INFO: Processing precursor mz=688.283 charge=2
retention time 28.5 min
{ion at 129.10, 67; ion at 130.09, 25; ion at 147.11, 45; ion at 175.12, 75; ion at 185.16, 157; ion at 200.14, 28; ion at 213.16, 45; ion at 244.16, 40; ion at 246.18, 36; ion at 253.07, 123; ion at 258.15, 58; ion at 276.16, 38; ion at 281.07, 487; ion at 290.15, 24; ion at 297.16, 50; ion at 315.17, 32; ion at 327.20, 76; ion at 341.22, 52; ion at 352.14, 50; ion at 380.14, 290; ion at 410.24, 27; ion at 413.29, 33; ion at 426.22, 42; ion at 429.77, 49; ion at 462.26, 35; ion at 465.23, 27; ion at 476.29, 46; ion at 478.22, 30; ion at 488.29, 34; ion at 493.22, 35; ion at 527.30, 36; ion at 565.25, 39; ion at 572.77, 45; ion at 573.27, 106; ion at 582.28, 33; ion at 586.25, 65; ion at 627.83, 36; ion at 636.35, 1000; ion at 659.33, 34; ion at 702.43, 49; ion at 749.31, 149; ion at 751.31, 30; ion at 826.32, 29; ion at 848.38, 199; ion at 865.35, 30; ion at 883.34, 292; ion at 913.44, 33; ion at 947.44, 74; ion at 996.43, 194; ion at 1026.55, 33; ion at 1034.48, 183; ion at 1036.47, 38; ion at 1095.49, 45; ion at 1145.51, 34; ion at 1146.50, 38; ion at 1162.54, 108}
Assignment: C[+39.9949]HVIGTC[+57.0215]SSDEK (likely, 75%); or something else (long shot, 25%)
Measured neutral mass: 1374.551 Da
Ions assigned: 281.07 b(2) | 883.34 y(8) | 380.14 b(3) | 996.43 y(9) | 253.07 a(2) | 129.10 y(1)-H2O | 258.15 y(2)-H2O | 352.14 a(3) | 147.11 y(1) | 1095.49 y(10) | 565.25 y(5) | 276.16 y(2) | 493.22 b(4) | 478.22 y(4) | 826.32 y(7) | 465.23 a(4) | 130.09 y(1)-NH3

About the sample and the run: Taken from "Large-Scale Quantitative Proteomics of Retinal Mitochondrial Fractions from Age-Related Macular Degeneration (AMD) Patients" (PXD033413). The biological source of the sample is Homo sapiens. Sample conditions: material: retinal pigment epithelium, organelle-enriched fraction; clinical group: early AMD (Minnesota Grading System stage 2). Proteolysis: trypsin. Data were collected on Orbitrap Fusion Lumos.